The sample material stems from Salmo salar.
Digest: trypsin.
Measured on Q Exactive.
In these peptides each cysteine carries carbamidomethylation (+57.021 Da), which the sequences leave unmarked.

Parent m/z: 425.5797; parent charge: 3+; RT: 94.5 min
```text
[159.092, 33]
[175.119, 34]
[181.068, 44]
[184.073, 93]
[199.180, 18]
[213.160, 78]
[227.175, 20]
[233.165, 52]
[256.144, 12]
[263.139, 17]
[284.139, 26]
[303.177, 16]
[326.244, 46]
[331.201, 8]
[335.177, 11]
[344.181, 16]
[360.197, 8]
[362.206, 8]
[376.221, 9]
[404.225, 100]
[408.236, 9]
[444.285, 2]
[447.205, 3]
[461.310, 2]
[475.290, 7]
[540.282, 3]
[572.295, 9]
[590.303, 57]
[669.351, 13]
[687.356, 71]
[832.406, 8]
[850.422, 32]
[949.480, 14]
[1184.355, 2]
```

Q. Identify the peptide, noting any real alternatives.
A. VLIVYPWTQR
Match confidence: almost certain, 99%

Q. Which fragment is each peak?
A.
404.225	y_3
213.160	b_2
687.356	y_5
590.303	y_4
326.244	b_3
175.119	y_1
159.092	imm. W
850.422	y_6
284.139	PW internal
227.175	LI internal
199.180	LI-CO internal
263.139	VY internal
303.177	y_2
344.181	y_5 2+
949.480	y_7
669.351	y_5-H2O
256.144	PW-CO internal
335.177	y_5-H2O 2+
376.221	IVY internal
572.295	y_4-H2O
832.406	y_6-H2O
447.205	YPW internal

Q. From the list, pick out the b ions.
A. b2 and b3.